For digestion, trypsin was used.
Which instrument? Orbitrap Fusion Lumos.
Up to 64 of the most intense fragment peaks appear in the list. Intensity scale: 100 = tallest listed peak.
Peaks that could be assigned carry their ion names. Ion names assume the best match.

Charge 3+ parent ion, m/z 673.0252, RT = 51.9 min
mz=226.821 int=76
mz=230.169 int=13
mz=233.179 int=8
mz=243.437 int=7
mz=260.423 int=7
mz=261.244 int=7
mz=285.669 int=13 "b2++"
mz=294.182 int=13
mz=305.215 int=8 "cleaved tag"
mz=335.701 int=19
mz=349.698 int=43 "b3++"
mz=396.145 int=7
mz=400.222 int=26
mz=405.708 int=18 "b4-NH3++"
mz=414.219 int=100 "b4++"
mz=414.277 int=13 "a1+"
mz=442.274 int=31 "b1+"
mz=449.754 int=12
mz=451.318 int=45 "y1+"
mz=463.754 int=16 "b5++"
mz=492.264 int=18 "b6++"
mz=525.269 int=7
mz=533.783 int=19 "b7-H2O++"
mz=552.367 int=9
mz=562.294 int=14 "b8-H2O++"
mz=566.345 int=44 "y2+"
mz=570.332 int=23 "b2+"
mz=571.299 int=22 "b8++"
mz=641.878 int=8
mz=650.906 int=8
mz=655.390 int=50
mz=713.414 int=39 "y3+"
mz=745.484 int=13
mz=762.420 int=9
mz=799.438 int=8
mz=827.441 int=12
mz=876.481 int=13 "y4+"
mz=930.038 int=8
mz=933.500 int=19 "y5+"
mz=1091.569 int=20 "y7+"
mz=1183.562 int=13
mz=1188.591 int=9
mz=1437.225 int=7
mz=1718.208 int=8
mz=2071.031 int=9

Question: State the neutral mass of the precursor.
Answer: In daltons, 2016.054, from (m/z − 1.00728) × 3.

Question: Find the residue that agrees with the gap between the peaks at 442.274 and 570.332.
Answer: They sit 128.058 apart, and that matches glutamine (Q) (residue mass 128.059).

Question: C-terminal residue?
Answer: It is lysine (K).

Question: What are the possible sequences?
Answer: [TMTpro]-HQQEVGTGYFDK[TMTpro], probability 99%

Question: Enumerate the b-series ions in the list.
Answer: b1, b2, b3, b4, b5, b6 and b8.

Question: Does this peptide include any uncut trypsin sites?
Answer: No.